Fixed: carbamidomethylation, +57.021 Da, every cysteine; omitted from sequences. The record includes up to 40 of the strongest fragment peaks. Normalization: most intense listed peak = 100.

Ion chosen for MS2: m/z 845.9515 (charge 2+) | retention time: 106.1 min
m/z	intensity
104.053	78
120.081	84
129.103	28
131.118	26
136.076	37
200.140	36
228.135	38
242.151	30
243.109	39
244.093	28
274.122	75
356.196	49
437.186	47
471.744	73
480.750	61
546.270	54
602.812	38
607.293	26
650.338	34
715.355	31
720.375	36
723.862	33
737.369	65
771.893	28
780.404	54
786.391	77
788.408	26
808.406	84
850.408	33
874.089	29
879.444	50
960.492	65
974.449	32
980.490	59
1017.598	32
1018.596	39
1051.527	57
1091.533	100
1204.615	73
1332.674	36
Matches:
  QARPTYATAMLQNLL [99%]
Formula: C74H123N21O22S | Theoretical neutral mass: 1689.8872 Da | Mass error: +0.7 ppm | Matched intensity: 51% | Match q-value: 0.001 | Organism: Mus musculus | Precursor neutral mass: 1689.888 Da | Specificity: one end was not made by the enzyme | Order not fixed by the main ion series: Q1-A7, T8-A9
What each peak is:
mz,ion
788.408,b7
960.492,b9
480.750,b9^2
1091.533,b10
546.270,b10^2
1204.615,b11
602.812,b11^2
1332.674,b12
723.862,b13^2
780.404,b14^2
471.744,b9-H2O^2
715.355,b13-NH3^2
771.893,b14-NH3^2
200.140,int NL-CO
228.135,int NL
242.151,int LQ
243.109,int QN
356.196,int LQN
104.053,imm(M)
136.076,imm(Y)

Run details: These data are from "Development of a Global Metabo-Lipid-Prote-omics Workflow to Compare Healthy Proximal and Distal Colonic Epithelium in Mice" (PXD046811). Sample: Mus musculus. Experimental condition: genotype: wild type; health: healthy. The protease used was trypsin. Fragmentation by HCD; spectra measured on Q Exactive HF-X.